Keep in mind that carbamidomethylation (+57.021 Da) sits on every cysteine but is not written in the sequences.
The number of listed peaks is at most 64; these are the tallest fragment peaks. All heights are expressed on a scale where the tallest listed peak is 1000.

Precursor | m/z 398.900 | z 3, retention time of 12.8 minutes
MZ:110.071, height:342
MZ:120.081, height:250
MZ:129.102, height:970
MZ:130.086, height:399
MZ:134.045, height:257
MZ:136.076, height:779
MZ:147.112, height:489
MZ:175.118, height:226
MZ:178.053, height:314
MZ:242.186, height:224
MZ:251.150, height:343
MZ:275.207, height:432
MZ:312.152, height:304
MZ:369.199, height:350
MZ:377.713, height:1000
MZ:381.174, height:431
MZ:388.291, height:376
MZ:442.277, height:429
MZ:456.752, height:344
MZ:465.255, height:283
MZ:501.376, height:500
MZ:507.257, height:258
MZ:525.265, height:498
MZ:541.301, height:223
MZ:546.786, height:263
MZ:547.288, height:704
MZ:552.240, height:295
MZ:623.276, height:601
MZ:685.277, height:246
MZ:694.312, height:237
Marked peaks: y1 147.112, y2 275.207, y3 388.291, y4 501.376, y9²⁺ 541.301, b2 251.150, b5 623.276, b6 694.312, y1-H2O 129.102, y1-NH3 130.086, immonium H 110.071
Putative peptide: LHENEALLKK
Posterior probability: 99%
Mods: none | Calculated mass: 1193.6768 Da | Share of listed intensity explained: 40% | Bond coverage: 7 of 9 | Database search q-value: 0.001 | Stretches of unproven order: E3-E5

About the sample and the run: The proteins underwent trypsin digestion. The experiment used Orbitrap Astral as its mass spectrometer.